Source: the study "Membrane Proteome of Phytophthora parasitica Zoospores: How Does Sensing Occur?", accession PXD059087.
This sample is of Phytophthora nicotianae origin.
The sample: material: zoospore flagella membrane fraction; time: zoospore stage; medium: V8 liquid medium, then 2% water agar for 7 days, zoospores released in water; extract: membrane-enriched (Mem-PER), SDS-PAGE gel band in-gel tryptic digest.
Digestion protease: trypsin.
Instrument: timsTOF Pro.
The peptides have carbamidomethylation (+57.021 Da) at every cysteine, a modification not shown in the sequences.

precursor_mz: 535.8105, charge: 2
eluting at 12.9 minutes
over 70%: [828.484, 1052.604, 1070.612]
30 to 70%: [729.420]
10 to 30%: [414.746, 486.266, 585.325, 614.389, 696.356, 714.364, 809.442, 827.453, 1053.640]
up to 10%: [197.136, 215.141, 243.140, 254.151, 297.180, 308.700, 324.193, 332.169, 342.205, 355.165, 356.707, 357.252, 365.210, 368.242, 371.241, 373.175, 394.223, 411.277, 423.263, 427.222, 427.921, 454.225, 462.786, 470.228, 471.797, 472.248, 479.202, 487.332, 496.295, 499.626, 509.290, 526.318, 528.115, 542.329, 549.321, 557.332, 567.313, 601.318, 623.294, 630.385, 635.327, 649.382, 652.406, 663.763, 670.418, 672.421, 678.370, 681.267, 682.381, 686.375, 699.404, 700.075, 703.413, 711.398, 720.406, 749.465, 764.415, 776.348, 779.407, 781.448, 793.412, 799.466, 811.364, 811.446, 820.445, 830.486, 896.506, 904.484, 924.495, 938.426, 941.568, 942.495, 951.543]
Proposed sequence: ELVDKELPK
ID confidence: 0.99
Calculated monoisotopic mass: 1069.6019 Da
Bond coverage: 8 of 8
Residues whose order the peaks leave open: none
Ion assignments:
y3+: 357.252
y5+: 614.389
y6+: 729.420
y6++: 365.210
y7+: 828.484
y7++: 414.746
y8+: 941.568
b3+: 342.205
b5+: 585.325
b6+: 714.364
b7+: 827.453
b8+: 924.495
y6-H2O+: 711.398
y7-NH3+: 811.446
b3-H2O+: 324.193
b5-H2O+: 567.313
b6-H2O+: 696.356
b7-H2O+: 809.442
a2+: 215.141
a5+: 557.332
a6+: 686.375
a8+: 896.506
parent+: 1070.612
internal DKE-H2O: 355.165
internal DKE: 373.175